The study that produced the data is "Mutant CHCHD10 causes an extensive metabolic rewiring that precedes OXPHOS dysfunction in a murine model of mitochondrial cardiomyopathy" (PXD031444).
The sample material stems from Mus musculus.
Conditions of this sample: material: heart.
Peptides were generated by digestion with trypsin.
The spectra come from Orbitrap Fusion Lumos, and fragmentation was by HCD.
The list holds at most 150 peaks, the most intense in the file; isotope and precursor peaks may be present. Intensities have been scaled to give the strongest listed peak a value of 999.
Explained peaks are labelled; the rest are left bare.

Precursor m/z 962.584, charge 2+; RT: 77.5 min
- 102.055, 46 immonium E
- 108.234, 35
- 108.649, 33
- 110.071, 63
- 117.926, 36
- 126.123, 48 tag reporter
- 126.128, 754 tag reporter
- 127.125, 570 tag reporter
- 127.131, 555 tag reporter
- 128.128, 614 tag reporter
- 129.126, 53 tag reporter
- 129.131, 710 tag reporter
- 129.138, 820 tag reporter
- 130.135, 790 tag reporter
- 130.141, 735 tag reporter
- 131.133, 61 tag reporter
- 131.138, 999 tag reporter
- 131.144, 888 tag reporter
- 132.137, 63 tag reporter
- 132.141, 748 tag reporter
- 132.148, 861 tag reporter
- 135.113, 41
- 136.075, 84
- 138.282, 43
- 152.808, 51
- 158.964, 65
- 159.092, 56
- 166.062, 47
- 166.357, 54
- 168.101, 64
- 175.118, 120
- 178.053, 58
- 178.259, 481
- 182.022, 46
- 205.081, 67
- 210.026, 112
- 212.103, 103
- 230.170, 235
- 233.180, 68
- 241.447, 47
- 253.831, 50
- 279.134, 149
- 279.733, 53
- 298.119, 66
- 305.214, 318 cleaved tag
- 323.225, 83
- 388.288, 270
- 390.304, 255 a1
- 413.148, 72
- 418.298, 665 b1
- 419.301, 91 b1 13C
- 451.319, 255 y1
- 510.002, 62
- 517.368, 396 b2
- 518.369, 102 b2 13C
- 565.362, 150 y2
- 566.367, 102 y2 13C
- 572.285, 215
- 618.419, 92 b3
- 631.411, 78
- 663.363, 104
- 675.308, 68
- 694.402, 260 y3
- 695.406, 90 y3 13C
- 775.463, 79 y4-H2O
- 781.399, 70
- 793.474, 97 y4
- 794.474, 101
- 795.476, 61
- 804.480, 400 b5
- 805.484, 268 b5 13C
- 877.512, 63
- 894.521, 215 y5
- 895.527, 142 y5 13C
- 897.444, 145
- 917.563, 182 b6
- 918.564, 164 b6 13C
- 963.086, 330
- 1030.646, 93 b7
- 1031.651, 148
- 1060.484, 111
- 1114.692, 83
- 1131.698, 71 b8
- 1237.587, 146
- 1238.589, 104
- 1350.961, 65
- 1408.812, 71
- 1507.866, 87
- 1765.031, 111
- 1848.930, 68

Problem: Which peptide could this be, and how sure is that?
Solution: [TMTpro]-LVTADIITVENK[TMTpro]
Estimated confidence: firm
Close rivals: -

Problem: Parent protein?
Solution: Arsenite methyltransferase (As3mt, Q91WU5), residues 231 to 242.

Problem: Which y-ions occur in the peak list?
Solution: y1, y2, y3, y4 and y5.